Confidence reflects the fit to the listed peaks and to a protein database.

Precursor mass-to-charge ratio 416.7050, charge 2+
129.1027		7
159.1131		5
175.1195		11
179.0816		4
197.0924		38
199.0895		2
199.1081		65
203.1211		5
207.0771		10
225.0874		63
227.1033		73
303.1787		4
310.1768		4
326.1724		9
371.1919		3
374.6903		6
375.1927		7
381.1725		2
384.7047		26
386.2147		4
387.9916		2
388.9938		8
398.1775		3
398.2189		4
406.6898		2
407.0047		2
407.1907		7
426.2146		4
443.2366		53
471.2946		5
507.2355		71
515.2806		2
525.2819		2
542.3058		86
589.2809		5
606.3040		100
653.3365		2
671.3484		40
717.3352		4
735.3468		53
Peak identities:
175.1195  y1 +R
303.1787  y2 +Q
507.2355  y4 +GM[+15.9949]
606.3040  y5 +V
735.3468  y6 +E
227.1033  b2 +PE
326.1724  b3 +V
386.2147  y3-64
443.2366  y4-64
542.3058  y5-64
589.2809  y5-17
671.3484  y6-64
717.3352  y6-18
199.1081  a2
384.7047  precursor-64^2+
What it could be: {"PEVGM[+15.9949]QR": "very high"}
Mods: oxidation on M5; Elemental formula: C33H57N11O12S; Precursor mass error: +5.5 ppm; Backbone bonds with an ion: 5 of 6; Source protein: Tyrosine-protein phosphatase non-receptor type 6 (PTPN6, P29350)

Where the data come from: Sampled organism(s): Homo sapiens. Fragmented using HCD.